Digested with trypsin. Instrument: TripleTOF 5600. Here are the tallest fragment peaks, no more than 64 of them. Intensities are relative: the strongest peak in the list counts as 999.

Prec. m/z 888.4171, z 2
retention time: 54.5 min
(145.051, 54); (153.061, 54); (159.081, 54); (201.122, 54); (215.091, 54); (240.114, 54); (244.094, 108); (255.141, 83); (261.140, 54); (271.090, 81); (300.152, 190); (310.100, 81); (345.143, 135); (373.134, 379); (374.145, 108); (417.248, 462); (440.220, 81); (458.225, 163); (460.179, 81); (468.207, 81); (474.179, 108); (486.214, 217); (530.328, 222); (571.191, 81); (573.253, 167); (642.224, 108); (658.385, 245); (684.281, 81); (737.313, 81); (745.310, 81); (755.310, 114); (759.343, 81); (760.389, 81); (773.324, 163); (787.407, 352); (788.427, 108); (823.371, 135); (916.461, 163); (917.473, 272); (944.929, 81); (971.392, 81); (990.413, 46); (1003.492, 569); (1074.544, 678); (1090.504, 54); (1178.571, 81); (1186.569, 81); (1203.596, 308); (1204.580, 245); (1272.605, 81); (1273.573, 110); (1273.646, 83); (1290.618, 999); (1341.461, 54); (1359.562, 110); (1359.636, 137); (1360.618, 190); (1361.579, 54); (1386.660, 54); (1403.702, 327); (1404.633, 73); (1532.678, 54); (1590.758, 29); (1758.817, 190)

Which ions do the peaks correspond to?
{"y2": 261.140, "y3": 417.248, "y4": 530.328, "y5": 658.385, "y7": 916.461, "y8": 1003.492, "y9": 1074.544, "y10": 1203.596, "y11": 1290.618, "y12": 1403.702, "b3": 244.094, "b4": 373.134, "b5": 486.214, "b6": 573.253, "b8": 773.324, "y10-NH3": 1186.569, "y11-H2O": 1272.605, "y11-NH3": 1273.573, "y12-NH3": 1386.660, "b5-H2O": 468.207, "b7-H2O": 684.281, "b8-H2O": 755.310, "b10-H2O": 971.392, "a5": 458.225, "internal-IS": 201.122, "internal-SEEQ": 474.179}

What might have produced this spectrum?
GEGEISEASEEQIREL
Certainty: 99%